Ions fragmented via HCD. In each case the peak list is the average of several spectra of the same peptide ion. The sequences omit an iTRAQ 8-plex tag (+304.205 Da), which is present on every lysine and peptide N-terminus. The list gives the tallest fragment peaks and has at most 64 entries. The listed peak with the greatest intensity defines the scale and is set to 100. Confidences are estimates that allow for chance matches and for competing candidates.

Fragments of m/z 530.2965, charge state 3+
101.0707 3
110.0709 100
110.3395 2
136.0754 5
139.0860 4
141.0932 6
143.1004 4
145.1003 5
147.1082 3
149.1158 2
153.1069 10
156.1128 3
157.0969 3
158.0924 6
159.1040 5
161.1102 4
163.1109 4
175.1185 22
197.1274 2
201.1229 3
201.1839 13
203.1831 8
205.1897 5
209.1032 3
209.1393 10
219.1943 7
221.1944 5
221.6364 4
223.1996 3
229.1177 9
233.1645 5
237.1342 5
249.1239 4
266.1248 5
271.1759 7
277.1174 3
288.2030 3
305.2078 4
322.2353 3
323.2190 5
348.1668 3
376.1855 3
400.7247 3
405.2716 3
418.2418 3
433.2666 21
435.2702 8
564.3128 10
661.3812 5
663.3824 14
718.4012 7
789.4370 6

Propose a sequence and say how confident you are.
QLDGAHVEFLR (very high, 99%)

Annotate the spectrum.
101.0707  Imm-Q
110.0709  Imm-H
158.0924  y1-NH3
175.1185  y1
201.1229  internal LD-CO
209.1032  internal AH
209.1393  internal HV-CO
229.1177  internal LD
237.1342  internal HV
249.1239  internal EF-CO
266.1248  internal GAH
271.1759  y2-NH3
277.1174  internal EF
288.2030  y2
305.2078  whole tag
376.1855  internal VEF
400.7247  y6++
405.2716  a1
418.2418  y3-NH3
433.2666  b1
435.2702  y3
564.3128  y4
661.3812  b3
663.3824  y5
718.4012  b4
789.4370  b5

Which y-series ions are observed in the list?
y1, y2, y3, y4, y5 and y6.

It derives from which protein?
Phospho-2-dehydro-3-deoxyheptonate aldolase 2, chloroplastic (DHS2, Q00218), residues 318 to 328; number of other genes with the same peptide: 1.